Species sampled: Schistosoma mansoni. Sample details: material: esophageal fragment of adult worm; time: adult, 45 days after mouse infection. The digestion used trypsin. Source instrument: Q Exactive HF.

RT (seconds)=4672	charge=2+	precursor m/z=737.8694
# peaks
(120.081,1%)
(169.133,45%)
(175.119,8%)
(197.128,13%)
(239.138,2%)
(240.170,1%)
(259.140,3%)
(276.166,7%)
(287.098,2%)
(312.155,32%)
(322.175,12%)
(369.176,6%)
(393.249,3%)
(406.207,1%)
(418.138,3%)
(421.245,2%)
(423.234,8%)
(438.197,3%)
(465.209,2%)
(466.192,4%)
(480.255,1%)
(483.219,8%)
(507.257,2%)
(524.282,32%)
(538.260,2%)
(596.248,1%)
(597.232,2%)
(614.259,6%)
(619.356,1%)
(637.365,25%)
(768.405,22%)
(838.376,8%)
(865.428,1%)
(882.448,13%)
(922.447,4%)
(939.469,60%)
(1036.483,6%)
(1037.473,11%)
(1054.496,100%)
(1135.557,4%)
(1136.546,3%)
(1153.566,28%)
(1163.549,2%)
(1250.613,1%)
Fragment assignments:
immonium F 120.081
y1 175.119
a2 197.128
y2-17 259.140
y2 276.166
internal DGN 287.098
internal PVD 312.155
b3 322.175
internal PVDG 369.176
a4 393.249
y3-17 406.207
internal DGNM 418.138
b4 421.245
y3 423.234
internal PVDGN 483.219
y4-17 507.257
y4 524.282
internal PVDGNM 614.259
y5-18 619.356
y5 637.365
y6 768.405
b8 838.376
y7-17 865.428
y7 882.448
y8-17 922.447
y8 939.469
y9-18 1036.483
y9-17 1037.473
y9 1054.496
y10-18 1135.557
y10-17 1136.546
y10 1153.566
y11 1250.613
Peptide: [Gln->pyro-Glu]-QLPVDGNMITFTR - 0.99
Chemical formula: C65H103N17O20S; Theoretical neutral mass: 1473.7286 Da; Precursor error: -2.9 ppm; Explained intensity: 87%; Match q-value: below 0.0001; Order taken from the database: Q1-L2